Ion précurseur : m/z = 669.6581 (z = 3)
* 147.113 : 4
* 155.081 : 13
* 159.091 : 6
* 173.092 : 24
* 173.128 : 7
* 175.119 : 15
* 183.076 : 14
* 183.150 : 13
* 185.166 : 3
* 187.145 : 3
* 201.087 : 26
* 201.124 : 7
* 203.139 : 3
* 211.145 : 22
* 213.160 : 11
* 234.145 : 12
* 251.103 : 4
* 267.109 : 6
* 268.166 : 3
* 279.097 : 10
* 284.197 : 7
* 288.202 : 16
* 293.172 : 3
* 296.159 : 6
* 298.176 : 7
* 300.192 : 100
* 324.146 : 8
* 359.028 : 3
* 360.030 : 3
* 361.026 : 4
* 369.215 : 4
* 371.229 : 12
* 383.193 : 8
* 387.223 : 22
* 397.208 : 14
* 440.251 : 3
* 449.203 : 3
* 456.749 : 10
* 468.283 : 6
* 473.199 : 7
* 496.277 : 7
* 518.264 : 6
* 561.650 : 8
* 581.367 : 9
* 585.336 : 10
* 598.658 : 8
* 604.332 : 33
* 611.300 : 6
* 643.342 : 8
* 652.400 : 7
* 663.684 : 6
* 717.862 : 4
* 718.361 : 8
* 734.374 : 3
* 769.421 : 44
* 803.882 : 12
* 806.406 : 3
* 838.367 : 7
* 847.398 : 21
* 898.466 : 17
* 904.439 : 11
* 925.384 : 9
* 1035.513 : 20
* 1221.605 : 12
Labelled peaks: 159.09: immonium W; 173.09: a2; 175.12: y1; 183.08: b2-H2O; 201.09: b2; 288.20: y2; 293.17: y5++; 296.16: b3-H2O; 383.19: b4-H2O; 518.26: y9++; 585.34: y5; 611.30: y10++; 717.86: y12++; 769.42: y7; 803.88: y14++; 847.40: y15++; 898.47: y8; 1035.51: y9; 1221.61: y10
Proposed peptide: EALSGDNVWHEPSPAEIR
Match confidence: almost certain
Modifications: none | Precursor mass error: +1.5 ppm | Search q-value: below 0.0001 | From protein: Ferrous iron transport protein B (CCNA_00749, A0A0H3C5G5) | Residues: 184-201 | Protein's organism: Caulobacter vibrioides | Neutral mass: 2005.952 Da

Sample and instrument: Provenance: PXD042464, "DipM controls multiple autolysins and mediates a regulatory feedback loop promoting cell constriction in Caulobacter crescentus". The sample was prepared from Caulobacter vibrioides. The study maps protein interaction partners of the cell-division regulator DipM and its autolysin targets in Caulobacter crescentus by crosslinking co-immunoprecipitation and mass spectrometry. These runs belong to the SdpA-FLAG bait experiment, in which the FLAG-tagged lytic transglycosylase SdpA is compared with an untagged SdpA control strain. Formaldehyde-crosslinked cells grown in M2G with xylose were lysed (French press, Triton X-100), anti-FLAG magnetic bead pull-down, on-bead trypsin digestion, C18 cleanup, LC-MS/MS on Q Exactive Plus. Sample details: strain: NA1000 derivative; material: cells; extract: anti-FLAG co-immunoprecipitation after formaldehyde crosslinking. The peptides come from proteins digested with trypsin. The instrument in this experiment was Q Exactive Plus; ions were fragmented by HCD.